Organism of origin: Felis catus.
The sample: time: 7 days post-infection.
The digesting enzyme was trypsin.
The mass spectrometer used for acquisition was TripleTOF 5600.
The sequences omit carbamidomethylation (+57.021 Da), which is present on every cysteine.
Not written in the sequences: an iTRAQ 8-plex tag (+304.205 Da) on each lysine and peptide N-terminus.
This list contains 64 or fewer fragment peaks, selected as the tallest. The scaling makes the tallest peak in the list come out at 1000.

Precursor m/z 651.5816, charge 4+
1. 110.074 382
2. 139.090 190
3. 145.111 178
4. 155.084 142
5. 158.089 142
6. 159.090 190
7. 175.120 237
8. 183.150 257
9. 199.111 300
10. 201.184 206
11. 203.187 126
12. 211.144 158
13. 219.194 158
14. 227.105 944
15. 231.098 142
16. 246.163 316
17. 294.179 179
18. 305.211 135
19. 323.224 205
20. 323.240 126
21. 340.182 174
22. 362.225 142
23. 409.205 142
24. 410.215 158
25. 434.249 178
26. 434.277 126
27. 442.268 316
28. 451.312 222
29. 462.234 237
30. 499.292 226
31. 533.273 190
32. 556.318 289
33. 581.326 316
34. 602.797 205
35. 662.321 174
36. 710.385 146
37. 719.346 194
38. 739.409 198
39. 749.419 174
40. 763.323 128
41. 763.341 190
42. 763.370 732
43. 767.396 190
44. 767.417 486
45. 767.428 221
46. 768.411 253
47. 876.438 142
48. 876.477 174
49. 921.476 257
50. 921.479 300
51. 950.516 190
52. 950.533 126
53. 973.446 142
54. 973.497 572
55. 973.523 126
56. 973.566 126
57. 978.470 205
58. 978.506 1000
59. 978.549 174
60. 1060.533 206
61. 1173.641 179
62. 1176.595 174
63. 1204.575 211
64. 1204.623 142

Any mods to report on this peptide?
No reportable modification.

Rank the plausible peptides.
HGGPGGPGGPEPELSPITEASEAR
Match confidence: high, 99%

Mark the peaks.
110.07 is imm H, 175.12 is y(1), 442.27 is b(1), 462.23 is y(4), 499.29 is b(2), 533.27 is y(5), 556.32 is b(3), 602.80 is b(11)^2, 662.32 is y(6), 710.39 is b(5), 763.37 is y(7), 767.42 is b(6), 876.44 is y(8), 921.48 is b(8), 950.52 is a(9), 973.50 is y(9), 978.51 is b(9), 1060.53 is y(10), 1204.62 is b(11)

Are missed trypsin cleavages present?
Missed cleavages: none.

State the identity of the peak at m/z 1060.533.
The signal at m/z 1060.533 is annotated y(10): the last 10 residues (SPITEASEAR), charge 1+.